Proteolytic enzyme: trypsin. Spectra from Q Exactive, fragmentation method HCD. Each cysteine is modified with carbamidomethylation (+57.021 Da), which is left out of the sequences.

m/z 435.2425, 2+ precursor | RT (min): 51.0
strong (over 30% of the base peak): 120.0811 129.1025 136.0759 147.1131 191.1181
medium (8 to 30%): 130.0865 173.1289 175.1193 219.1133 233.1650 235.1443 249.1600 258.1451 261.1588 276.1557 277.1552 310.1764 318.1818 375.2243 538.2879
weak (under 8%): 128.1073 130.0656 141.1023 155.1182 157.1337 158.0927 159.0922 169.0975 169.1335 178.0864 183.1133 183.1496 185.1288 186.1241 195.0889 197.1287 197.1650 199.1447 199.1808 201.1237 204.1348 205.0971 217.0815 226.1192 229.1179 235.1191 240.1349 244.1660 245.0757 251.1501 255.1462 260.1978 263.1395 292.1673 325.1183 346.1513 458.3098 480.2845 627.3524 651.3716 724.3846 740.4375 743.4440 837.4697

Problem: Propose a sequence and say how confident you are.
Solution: AFLYVEK - 98%

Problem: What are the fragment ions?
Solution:
F immonium	120.0811
y1-H2O	129.1025
y1-NH3	130.0865
Y immonium	136.0759
y1	147.1131
a2	191.1181
VE-CO internal	201.1237
b2	219.1133
VE internal	229.1179
FL-CO internal	233.1650
YV-CO internal	235.1443
LY-CO internal	249.1600
y2-H2O	258.1451
FL internal	261.1588
YV internal	263.1395
y2	276.1557
LY internal	277.1552
y3	375.2243
y4	538.2879
y5	651.3716

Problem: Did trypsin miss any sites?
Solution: There are none.

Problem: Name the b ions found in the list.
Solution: b2.

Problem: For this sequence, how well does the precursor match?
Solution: Since the calculated m/z is 435.2420, the error works out to +1.1 ppm.

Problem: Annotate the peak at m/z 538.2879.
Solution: The annotation at m/z 538.2879 is y4, which stands for the last 4 residues (YVEK), charge 1+.